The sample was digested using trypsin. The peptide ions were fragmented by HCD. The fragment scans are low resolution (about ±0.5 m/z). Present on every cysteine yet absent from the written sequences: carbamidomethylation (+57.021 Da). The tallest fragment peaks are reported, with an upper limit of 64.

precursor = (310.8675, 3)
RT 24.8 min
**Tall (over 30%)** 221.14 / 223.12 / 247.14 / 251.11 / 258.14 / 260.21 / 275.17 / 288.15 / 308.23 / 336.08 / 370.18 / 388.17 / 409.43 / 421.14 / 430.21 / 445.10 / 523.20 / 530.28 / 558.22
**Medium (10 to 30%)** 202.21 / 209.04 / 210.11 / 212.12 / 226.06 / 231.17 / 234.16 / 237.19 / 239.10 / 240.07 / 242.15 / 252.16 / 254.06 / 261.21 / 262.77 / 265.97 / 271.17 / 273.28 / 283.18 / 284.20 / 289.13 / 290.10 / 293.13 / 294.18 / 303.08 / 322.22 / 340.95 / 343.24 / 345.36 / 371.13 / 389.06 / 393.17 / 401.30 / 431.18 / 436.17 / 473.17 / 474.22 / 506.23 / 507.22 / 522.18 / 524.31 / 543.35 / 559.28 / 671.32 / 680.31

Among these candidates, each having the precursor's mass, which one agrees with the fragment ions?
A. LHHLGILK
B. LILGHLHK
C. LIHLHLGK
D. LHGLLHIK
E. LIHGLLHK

LHHLGILK, choice A. How many b and y ions match? 12 for A, 3 for B, 4 for C, 10 for D and 4 for E.

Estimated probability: 99%
Fragment annotation: 223.12 is a2, 242.15 is y2-H2O or b4-H2O++, 251.11 is b2 or b4++, 260.21 is y2, 336.08 is b6++, 340.95 is y6++, 388.17 is b3, 389.06 is b3 13C, 409.43 is y7++, 430.21 is y4, 431.18 is y4 13C, 543.35 is y5, 558.22 is b5, 559.28 is b5 13C, 671.32 is b6, 680.31 is y6